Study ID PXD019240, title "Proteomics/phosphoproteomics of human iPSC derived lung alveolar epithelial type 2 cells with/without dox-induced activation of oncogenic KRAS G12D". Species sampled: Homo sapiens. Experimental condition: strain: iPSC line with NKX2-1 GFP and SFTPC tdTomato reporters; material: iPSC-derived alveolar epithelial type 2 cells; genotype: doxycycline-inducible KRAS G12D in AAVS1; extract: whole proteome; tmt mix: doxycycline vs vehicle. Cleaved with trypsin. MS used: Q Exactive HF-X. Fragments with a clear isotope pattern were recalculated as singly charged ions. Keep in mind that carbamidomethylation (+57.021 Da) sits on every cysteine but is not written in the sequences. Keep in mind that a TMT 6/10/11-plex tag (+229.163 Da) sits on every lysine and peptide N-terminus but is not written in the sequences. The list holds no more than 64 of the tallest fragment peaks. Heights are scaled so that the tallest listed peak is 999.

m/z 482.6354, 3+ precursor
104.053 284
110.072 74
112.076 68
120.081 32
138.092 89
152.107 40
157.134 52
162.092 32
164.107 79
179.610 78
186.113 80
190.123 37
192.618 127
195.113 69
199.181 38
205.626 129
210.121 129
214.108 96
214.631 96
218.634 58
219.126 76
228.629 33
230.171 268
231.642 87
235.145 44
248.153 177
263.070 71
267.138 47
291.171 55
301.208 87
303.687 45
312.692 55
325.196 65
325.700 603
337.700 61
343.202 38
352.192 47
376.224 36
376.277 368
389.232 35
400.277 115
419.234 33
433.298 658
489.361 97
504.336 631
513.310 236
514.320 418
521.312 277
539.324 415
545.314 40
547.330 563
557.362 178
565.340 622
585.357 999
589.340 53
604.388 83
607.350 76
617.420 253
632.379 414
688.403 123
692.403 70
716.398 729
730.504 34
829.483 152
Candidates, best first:
1. AVNAMILAGK, 99%
Elemental formula: C59[13C]8H118N14[15N]2O16S | Calculated mass: 1444.8842 Da | Mass error: +0.2 ppm | Protein: BAR/IMD domain-containing adapter protein 2-like 1 (BAIAP2L1, Q9UHR4) | Taxon: Homo sapiens | Observed mass: 1444.884 Da | Order not shown by the fragments: none
Ion assignments: imm M 104.05; cleaved tag 230.17; b1+ 301.21; y1+ 376.28; b2+ 400.28; y2+ 433.30; y3+ 504.34; b3+ 514.32; a4+ 557.36; b4+ 585.36; y4+ 617.42; a5+ 688.40; b5+ 716.40; y5+ 730.50; b6+ 829.48